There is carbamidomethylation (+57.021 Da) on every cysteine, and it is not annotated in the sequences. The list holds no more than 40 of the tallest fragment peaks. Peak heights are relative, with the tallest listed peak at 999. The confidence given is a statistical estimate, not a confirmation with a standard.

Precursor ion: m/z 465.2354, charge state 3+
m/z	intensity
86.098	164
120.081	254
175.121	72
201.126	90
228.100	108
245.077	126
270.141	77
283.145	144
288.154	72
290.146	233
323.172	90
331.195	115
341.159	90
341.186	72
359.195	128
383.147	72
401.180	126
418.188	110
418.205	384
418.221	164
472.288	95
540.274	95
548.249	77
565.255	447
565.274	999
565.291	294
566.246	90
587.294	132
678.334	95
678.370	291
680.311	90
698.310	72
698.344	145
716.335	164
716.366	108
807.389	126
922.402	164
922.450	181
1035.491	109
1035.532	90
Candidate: ASSIIDELFQDR, secure
Modifications: none
Bonds covered: 7 of 11
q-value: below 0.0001
Protein match: Clusterin (CLU, P10909)
Protein positions: 183-194
Observed mass: 1392.684 Da
Stretches of unproven order: A1-I4, I5-D6
What each peak is:
86.098: imm L/I
120.081: imm F
175.121: y1
201.126: int. SI
228.100: b3-H2O
245.077: int. DE
283.145: y4++
288.154: int. SSI
290.146: y2
341.186: b4-H2O
359.195: b4
401.180: y3-NH3
418.205: y3
548.249: y4-NH3
565.274: y4
587.294: b6
678.370: y5
698.344: b7-H2O
716.335: b7
807.389: y6
1035.491: y8

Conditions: Sample from Homo sapiens. Digestion enzyme: trypsin. The mass spectrometer was TripleTOF 5600.